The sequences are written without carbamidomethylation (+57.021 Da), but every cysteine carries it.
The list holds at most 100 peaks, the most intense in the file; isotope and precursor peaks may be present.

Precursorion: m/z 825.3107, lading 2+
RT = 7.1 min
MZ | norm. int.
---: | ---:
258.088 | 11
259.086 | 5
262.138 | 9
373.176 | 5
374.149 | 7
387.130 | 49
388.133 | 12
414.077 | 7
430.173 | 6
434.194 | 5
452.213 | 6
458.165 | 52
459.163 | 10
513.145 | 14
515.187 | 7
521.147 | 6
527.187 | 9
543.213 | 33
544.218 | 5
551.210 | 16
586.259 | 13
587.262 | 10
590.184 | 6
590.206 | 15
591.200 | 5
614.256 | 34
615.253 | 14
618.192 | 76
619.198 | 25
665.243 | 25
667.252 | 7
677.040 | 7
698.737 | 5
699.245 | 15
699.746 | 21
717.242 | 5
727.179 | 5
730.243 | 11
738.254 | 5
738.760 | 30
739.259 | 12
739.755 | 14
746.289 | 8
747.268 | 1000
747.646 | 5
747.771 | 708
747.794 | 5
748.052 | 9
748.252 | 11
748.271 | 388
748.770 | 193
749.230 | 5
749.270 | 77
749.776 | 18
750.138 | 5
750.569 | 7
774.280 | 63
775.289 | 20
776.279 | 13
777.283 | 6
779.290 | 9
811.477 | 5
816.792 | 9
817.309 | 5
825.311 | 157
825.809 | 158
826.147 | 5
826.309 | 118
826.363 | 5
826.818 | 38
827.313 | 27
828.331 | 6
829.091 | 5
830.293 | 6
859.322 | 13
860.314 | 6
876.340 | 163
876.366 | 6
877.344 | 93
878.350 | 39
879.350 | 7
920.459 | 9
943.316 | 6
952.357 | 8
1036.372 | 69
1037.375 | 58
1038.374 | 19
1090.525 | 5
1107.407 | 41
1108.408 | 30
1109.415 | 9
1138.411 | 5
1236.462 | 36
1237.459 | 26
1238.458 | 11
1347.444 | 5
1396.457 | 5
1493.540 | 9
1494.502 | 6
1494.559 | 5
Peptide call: GVPCEACPNNCEDK
Confidence: 0.99
Modified residues: only the fixed ones
Calculated mass: 1648.6280 Da
Intensity explained: 76%
Backbone bonds with an ion: 10 of 13
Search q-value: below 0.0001
Order taken from the database: G1-V2, C11-E12, D13-K14
Fragment matches: 262.138 (y2), 551.210 (y4), 665.243 (y5), 779.290 (y6), 876.340 (y7), 1036.372 (y8), 1107.407 (y9), 1236.462 (y10), 1396.457 (y11), 698.737 (y11++), 1493.540 (y12), 747.268 (y12++), 543.213 (b5), 614.256 (b6), 774.280 (b7), 374.149 (y3-NH3), 859.322 (y7-NH3), 738.254 (y12-H2O++), 738.760 (y12-NH3++), 586.259 (a6), 746.289 (a7), 816.792 (p-NH3++), 825.311 (p++), 258.088 (internal-PC), 387.130 (internal-PCE), 458.165 (internal-PCEA), 521.147 (internal-CEAC), 618.192 (internal-PCEAC), 730.243 (internal-PNNCED), 388.133 (internal-PCE M+1), 544.218 (b5 M+1), 587.262 (a6 M+1), 619.198 (internal-PCEAC M+1), 739.259 (y12-NH3++ M+1), 739.755 (y12-NH3++ M+2), 747.771 (y12++ M+1), 775.289 (b7 M+1), 825.809 (p++ M+1), 826.309 (p++ M+2), 826.818 (p++ M+3), 877.344 (y7 M+1), 878.350 (y7 M+2), 879.350 (y7 M+3), 1037.375 (y8 M+1), 1038.374 (y8 M+2), 1108.408 (y9 M+1), 1109.415 (y9 M+2), 1237.459 (y10 M+1), 1238.458 (y10 M+2)

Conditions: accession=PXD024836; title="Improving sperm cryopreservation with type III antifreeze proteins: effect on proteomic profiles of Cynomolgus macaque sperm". Sample conditions: organism: Macaca fascicularis; material: sperm. Proteins were proteolysed with trypsin. The experiment used timsTOF Pro as its mass spectrometer.